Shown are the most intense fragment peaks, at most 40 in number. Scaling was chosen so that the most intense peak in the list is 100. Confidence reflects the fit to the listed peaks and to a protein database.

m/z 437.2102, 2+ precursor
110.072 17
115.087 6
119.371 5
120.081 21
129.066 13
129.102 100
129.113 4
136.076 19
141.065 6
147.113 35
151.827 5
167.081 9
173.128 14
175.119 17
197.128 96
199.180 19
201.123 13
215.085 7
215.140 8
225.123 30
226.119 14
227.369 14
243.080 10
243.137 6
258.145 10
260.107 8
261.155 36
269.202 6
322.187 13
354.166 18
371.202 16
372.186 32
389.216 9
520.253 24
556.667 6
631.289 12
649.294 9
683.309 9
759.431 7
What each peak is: y1-H2O 129.102; y1 147.113; a2 197.128; b2 225.123; internal MQ 260.107; y2 261.155; b3 354.166; y3-H2O 371.202; y3-NH3 372.186; y3 389.216; y4 520.253; y5-H2O 631.289; y5 649.294
Likeliest peptide: [Gln->pyro-Glu]-QLEMQNK
Probability correct: 0.99
Alternative assignments: none close
Calculated mass: 872.4062 Da
Precursor error: -0.4 ppm
Bond coverage: 5 of 6
Protein: Kinesin-like protein KIF23 (KIF23, Q02241)
Protein positions: 637-643
Taxon: Homo sapiens
Order taken from the database: Q1-L2

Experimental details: The sample is from Homo sapiens. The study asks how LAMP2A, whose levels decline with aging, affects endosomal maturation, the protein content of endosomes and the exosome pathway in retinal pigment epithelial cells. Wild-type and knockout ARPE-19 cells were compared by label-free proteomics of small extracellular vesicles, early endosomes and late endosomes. enzyme=trypsin. The instrument was Q Exactive HF.